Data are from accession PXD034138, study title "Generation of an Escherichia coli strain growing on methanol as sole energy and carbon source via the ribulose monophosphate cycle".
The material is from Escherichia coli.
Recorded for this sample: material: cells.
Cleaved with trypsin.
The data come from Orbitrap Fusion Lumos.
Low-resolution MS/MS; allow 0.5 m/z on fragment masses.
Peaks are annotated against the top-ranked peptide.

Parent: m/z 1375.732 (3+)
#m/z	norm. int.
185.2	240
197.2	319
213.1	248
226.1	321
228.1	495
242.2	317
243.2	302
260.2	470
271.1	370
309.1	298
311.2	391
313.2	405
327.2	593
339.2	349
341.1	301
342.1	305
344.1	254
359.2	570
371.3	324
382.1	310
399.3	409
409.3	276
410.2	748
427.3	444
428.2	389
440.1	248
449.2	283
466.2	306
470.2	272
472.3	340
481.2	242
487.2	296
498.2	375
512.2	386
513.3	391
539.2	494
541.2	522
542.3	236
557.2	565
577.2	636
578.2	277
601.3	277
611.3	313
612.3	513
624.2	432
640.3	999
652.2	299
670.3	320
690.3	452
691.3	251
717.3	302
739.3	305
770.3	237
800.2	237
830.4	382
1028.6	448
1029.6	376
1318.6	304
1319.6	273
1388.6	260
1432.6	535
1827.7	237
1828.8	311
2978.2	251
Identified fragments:
y(2)	260.2
y(3)	359.2
y(4)	472.3
y(5)	601.3
y(7)	830.4
y(8)++	466.2
y(9)	1028.6
y(12)	1388.6
b(5)	427.3
b(6)	541.2
b(6)++	271.1
b(7)	640.3
b(26)++	1318.6
y(3)-H2O	341.1
b(5)-H2O	409.3
b(5)-NH3	410.2
a(5)	399.3
a(6)	513.3
a(7)	612.3
b(3) or y(2)-H2O	242.2
b(35)++ or y(17)	1827.7
b(6) iso1	542.3
ID: AAVKGNVINLSLGFSHPVDHQLPAGITAEC(cam)PTQTEIVLK
Est. probability: 90%
Modified residues: carbamidomethylation on C30; Molecular formula: C183H298N50O56S; Matched intensity: 39%; Backbone bonds with an ion: 12 of 38; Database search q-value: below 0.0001; Species: Escherichia coli